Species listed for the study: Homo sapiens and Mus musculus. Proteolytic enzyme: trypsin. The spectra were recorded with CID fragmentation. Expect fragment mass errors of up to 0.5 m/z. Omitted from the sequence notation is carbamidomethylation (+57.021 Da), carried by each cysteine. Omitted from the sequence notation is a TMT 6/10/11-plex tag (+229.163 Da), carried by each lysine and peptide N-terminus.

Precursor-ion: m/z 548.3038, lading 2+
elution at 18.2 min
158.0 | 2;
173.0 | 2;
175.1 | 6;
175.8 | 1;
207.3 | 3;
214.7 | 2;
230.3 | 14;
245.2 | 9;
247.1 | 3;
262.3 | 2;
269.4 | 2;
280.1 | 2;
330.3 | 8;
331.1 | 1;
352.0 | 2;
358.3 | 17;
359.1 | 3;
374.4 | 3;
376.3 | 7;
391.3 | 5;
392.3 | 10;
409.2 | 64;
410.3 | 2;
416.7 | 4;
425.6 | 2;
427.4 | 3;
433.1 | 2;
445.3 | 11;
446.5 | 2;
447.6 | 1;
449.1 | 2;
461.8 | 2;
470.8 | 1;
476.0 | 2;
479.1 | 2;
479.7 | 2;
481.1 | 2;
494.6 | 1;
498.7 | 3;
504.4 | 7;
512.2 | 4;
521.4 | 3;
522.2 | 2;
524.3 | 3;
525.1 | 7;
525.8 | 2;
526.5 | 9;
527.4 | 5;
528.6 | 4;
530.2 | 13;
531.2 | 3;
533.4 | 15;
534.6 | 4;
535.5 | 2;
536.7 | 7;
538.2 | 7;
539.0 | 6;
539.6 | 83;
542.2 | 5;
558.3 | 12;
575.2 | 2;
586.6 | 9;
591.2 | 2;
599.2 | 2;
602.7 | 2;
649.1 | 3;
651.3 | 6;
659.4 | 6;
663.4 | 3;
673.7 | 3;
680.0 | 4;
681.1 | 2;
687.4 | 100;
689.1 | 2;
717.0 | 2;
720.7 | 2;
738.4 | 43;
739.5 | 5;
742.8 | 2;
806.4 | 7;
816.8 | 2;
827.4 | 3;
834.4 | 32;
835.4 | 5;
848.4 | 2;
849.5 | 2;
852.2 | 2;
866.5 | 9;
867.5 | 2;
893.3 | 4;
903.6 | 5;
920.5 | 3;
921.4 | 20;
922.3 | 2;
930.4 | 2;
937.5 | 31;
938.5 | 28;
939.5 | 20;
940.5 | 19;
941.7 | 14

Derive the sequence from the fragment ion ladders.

The precursor appears at m/z 548.3038 with charge 2+; its neutral mass is 1094.593 Da.

Here is the y series, read from the C-terminus and starting from water plus a proton (19.018):
y1 175.1: +156.1 = R
y3 409.2: +234.1 = maybe A + Y, or F + S, or H + P, or M(+15.99) + S; order not shown
y4 538.2: +129.0 = E
y5 651.3: +113.1 = L/I
y6 738.4: +87.1 = S
Interval from the last y ion to the full peptide (MH+): 357.2 = Q with the terminal +229.16

Reading the b ions from the N-terminus, with a proton (1.007) as the start:
b1 358.3: +357.3 = Q with the terminal +229.16
b2 445.3: +87.0 = S
b3 558.3: +113.0 = L/I
b4 687.4: +129.1 = E
b5 834.4: +147.0 = F
b6 921.4: +87.0 = S
Remaining mass between the last b ion and MH+ - H2O: 156.2 = R

Matched peptide: QSIEFSR. Calculated mass: 1094.592 Da. Caveat: nothing in these steps tells L from I.

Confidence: near certain
Peak identities: 175.1 (y1); 245.2 (y2-NH3); 330.3 (a1); 358.3 (b1); 359.1 (b1 iso1); 391.3 (y3-H2O); 392.3 (y3-NH3); 409.2 (y3); 410.3 (y3 iso1); 445.3 (b2); 530.2 (a3); 538.2 (y4); 539.6 (parent-H2O++); 558.3 (b3); 651.3 (y5); 659.4 (a4); 687.4 (b4); 738.4 (y6); 739.5 (y6 iso1); 806.4 (a5); 834.4 (b5); 835.4 (b5 iso1); 903.6 (b6-H2O); 921.4 (b6); 922.3 (b6 iso1)